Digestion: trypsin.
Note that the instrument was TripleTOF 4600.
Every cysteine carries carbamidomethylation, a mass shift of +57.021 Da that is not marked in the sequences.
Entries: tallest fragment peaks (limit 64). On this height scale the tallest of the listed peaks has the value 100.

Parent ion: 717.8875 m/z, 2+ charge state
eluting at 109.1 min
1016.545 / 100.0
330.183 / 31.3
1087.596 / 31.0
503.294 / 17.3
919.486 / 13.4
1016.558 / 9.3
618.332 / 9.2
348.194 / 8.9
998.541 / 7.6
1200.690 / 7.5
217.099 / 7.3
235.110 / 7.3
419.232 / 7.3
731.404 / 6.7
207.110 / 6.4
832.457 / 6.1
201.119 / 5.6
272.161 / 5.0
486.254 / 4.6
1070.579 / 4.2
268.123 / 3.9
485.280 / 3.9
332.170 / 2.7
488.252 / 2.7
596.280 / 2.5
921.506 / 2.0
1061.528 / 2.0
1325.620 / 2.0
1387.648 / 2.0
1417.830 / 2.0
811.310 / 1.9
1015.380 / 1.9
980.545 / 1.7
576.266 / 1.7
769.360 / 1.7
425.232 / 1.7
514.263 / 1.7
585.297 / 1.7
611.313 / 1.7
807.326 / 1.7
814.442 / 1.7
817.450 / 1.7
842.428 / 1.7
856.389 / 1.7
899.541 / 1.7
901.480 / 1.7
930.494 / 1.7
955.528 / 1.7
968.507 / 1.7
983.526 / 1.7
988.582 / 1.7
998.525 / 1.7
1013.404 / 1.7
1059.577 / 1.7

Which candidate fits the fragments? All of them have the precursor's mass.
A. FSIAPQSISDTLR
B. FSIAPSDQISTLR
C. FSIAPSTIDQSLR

Option C. The b and y ion matches total 5 for A, 6 for B and 10 for C.

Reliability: 0.99
Fragment ions: 207.110 a2; 217.099 b2-H2O; 235.110 b2; 272.161 SIA internal; 330.183 b3-H2O; 348.194 b3; 419.232 b4; 485.280 y4-H2O; 503.294 y4; 618.332 y5; 731.404 y6; 814.442 y7-H2O; 817.450 b8; 832.457 y7; 901.480 y8-H2O; 919.486 y8; 998.525 y9-H2O; 1016.545 y9; 1087.596 y10